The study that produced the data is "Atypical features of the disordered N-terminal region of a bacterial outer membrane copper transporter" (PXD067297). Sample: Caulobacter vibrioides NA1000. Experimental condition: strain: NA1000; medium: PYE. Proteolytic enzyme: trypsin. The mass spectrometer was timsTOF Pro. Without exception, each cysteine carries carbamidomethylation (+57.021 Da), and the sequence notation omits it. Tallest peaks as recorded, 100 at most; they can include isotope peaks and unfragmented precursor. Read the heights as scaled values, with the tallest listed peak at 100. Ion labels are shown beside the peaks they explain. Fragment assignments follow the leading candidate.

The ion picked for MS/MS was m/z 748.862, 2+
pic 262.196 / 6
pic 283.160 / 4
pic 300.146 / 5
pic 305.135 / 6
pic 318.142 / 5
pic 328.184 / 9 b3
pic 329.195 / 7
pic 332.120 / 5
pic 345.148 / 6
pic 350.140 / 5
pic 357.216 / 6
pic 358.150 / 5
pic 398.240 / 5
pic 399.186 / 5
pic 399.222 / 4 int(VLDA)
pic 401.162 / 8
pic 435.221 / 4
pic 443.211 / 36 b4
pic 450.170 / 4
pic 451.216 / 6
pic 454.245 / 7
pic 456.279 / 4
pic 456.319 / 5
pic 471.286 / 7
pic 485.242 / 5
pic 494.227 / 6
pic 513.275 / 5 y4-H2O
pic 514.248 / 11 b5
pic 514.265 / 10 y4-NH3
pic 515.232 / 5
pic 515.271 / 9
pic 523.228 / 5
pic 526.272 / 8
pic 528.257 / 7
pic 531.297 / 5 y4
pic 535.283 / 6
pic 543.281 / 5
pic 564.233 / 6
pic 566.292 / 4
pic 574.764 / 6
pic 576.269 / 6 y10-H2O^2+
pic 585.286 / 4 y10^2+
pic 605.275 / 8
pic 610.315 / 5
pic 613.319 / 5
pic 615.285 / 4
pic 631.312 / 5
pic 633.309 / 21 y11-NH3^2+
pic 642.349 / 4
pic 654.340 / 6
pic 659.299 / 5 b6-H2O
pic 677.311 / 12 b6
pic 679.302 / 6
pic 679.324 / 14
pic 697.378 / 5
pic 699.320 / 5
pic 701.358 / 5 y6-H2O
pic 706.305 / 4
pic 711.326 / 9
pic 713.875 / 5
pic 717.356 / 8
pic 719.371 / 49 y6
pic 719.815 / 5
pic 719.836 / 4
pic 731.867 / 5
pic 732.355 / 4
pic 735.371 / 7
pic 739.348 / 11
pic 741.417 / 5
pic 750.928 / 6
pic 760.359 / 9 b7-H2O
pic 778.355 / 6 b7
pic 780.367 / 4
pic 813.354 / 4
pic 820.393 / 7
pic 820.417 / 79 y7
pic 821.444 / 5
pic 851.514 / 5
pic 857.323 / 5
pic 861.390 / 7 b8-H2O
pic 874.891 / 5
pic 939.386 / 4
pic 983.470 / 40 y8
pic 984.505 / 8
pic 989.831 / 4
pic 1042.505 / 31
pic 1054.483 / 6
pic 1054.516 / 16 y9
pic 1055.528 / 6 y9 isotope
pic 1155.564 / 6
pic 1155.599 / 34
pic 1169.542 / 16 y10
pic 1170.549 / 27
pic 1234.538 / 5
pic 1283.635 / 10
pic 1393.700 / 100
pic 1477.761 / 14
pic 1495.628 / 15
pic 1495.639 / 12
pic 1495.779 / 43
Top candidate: DVLDAYTTSDLQR
P(correct): 99%
Competing matches: none close
Mods: none
Molecular formula: C63H101N17O25
Theoretical neutral mass: 1495.7155 Da
Share of listed intensity explained: 35%
Bonds covered: 6 of 12
Protein: Phosphate-specific transport system accessory protein PhoU homolog (phoU, B8GYG5)
Neutral mass: 1495.709 Da
Residues the ladder does not order: D1-L3, T8-S9, D10-R13